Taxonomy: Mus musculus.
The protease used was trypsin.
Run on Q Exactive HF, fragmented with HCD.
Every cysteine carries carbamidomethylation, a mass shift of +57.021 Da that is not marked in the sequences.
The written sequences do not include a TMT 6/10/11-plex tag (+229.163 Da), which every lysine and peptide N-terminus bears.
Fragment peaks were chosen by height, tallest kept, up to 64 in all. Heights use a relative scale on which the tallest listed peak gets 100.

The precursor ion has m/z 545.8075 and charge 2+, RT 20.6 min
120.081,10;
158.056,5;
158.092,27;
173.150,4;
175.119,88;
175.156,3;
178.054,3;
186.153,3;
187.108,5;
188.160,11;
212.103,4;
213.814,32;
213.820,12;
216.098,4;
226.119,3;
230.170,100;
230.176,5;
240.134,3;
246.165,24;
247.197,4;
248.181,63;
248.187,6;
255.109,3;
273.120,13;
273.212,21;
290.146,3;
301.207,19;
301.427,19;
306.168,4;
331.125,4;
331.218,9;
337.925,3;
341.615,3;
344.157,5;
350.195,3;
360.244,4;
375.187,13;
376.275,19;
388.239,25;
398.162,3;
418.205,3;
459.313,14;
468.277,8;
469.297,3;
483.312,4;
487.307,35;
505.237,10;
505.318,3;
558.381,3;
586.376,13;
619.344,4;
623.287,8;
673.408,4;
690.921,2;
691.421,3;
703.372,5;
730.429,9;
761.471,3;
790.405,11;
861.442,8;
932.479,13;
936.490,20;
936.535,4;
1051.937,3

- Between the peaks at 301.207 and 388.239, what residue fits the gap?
  A gap of 87.032 fits serine (S), residue mass 87.032.

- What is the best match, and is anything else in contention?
  ASVVSGADR
Probability correct: 99%
Also possible: -

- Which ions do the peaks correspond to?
  158.09 is y1-NH3 | 175.12 is y1 | 216.10 is int. SGA | 230.17 is whole tag | 273.12 is y2-NH3 | 273.21 is a1 | 290.15 is y2 | 301.21 is b1 | 331.13 is int. SGAD | 344.16 is y3-NH3 | 360.24 is a2 | 388.24 is b2 | 418.21 is y4 | 459.31 is a3 | 469.30 is b3-H2O | 487.31 is b3 | 505.24 is y5 | 558.38 is a4 | 586.38 is b4 | 673.41 is b5 | 703.37 is y7 | 730.43 is b6 | 790.41 is y8

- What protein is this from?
  O-phosphoseryl-tRNA(Sec) selenium transferase (Sepsecs, Q6P6M7), residues 468 to 476.

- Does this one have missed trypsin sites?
  No.